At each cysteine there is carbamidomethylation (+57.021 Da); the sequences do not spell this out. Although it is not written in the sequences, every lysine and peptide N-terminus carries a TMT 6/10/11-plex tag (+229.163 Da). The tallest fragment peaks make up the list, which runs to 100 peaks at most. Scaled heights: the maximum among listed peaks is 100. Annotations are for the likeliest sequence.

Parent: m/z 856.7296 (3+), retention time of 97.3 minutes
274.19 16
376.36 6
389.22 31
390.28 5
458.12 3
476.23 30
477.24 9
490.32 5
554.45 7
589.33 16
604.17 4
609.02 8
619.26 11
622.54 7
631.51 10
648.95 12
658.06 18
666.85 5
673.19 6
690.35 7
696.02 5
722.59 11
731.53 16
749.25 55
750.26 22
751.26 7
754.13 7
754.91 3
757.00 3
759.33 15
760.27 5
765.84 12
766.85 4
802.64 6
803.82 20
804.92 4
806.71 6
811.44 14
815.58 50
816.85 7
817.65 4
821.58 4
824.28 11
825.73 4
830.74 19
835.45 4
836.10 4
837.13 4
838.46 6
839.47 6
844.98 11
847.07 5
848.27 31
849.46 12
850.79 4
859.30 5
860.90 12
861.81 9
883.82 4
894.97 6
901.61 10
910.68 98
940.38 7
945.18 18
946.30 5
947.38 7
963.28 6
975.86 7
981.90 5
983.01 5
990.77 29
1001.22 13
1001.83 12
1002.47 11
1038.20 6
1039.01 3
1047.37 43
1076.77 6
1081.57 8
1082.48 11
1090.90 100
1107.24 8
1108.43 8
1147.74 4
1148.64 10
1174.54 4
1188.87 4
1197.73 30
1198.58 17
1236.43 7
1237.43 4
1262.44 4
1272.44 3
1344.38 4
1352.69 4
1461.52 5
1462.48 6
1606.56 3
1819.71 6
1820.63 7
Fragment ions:
m/z 1090.90: b18++
m/z 910.68: b15++
m/z 749.25: y6+
m/z 1047.37: b17++
m/z 848.27: y7+
m/z 389.22: y3+
m/z 476.23: y4+
m/z 1197.73: b20++
m/z 990.77: b16++
m/z 750.26: y6+ iso1
m/z 803.82: y14-NH3++ or y14-H2O++
m/z 658.06: b11-H2O++
m/z 731.53: b12++
m/z 589.33: y5+
m/z 274.19: y2+
m/z 759.33: b5+
m/z 811.44: b13++
m/z 849.46: y7+ iso1
m/z 860.90: b14++
m/z 722.59: b12-H2O++
m/z 619.26: y10++
m/z 901.61: b15-H2O++
m/z 631.51: b10++
m/z 477.24: y4+ iso1
m/z 1081.57: b18-H2O++
m/z 1820.63: b15+ iso1
m/z 947.38: y8+
m/z 1819.71: b15+
m/z 1462.48: b12+ iso1
m/z 666.85: b11++
m/z 1461.52: b12+
m/z 390.28: y3+ iso1
m/z 760.27: b5+ iso1
m/z 1174.54: b9+
m/z 458.12: y4-H2O+
Putative peptide: VAEDDVSDNSAECVVCLSDVR
Probability: 0.99
Modifications: only the fixed ones
Elemental formula: C100[13C]4H171N28[15N]O42S2
Monoisotopic mass: 2567.1682 Da
Precursor mass error: -0.5 ppm
Share of listed intensity explained: 60%
Backbone bonds with an ion: 13 of 20
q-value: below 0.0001
Protein match: E3 ubiquitin ligase Rnf157 (Rnf157, Q3TEL6)
Position in protein: 265-285
Stretches of unproven order: V1-D5, V6-N9

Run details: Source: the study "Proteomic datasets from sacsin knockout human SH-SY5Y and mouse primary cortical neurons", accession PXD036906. The sample material stems from Mus musculus. Proteins were cut into peptides with trypsin. The spectra were recorded with CID fragmentation. Fragment masses are of low resolution, good to about 0.5 m/z.